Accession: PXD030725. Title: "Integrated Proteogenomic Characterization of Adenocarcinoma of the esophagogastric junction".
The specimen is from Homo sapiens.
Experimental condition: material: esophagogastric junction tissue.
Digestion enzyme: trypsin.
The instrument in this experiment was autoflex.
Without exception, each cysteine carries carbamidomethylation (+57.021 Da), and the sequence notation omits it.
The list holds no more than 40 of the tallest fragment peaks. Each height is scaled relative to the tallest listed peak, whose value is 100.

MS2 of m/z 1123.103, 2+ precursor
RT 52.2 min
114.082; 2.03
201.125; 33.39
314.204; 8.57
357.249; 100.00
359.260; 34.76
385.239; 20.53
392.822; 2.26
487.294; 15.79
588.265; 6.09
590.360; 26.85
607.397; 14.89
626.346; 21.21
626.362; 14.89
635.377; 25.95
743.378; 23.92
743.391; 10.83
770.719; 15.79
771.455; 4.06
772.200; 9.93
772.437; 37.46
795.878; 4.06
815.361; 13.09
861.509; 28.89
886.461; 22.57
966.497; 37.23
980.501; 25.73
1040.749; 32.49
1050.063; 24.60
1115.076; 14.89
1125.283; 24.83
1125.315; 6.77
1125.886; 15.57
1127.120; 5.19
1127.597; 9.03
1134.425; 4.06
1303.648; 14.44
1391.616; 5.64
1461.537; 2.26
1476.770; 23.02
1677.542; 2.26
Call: VTIALHHGLAVFQDEGAEPLK
Conf.: fairly confident
Close rivals: none
PTMs: none | Molecular formula: C102H161N27O30 | Monoisotopic mass: 2244.1903 Da | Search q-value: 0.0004 | Observed mass: 2244.191 Da | Peptide ends: one end was not made by the enzyme | Order taken from the database: V1-T2, L5-H6, G8-L9, A10-D14, E15-E18, P19-L20
Interpreted peaks: 201.125 -> b2 | 314.204 -> b3 | 357.249 -> y3 | 385.239 -> b4 | 635.377 -> b6 | 743.391 -> y7 | 772.437 -> b7 | 966.497 -> y18++ | 1050.063 -> b20++ | 1303.648 -> y12